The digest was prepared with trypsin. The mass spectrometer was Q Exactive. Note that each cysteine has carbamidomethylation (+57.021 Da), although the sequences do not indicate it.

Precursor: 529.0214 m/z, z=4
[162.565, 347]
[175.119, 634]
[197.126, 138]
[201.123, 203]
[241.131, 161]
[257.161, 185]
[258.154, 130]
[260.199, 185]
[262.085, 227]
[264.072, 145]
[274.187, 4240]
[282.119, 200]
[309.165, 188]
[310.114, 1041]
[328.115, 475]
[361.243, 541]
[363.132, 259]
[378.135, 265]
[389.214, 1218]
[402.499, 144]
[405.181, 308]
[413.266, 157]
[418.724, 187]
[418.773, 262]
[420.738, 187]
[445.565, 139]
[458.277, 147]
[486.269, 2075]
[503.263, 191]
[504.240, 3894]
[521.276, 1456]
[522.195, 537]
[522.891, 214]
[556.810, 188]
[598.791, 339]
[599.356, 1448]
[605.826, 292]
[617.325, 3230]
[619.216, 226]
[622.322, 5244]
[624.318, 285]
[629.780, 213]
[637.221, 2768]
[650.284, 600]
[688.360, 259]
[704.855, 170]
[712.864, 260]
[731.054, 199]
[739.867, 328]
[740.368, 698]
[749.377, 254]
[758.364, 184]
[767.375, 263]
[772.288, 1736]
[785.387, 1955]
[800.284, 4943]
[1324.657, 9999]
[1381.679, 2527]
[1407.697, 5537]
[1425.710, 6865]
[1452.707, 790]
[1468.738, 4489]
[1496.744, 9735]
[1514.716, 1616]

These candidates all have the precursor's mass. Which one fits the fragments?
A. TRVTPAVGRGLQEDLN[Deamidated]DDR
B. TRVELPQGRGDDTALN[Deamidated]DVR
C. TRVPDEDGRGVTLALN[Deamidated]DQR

It is B, TRVELPQGRGDDTALN[Deamidated]DVR. b and y ions matched: 4 for A, 14 for B and 2 for C.

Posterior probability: 99%
Fragment assignments: b12+ (1324.657); b14+ (1496.744); b13+ (1425.710); b13-H2O+ (1407.697); a14+ (1468.738); y2+ (274.187); y4+ (504.240); y5+ (617.325); b4+ (486.269); y14+ (1514.716); b5+ (599.356); y3+ (389.214); b14-NH3++ (740.368); y1+ (175.119); b14-H2O++ (739.867); y6+ (688.360); y5++ (309.165); y2-NH3+ (257.161); b2-NH3+ (241.131); b2+ (258.154)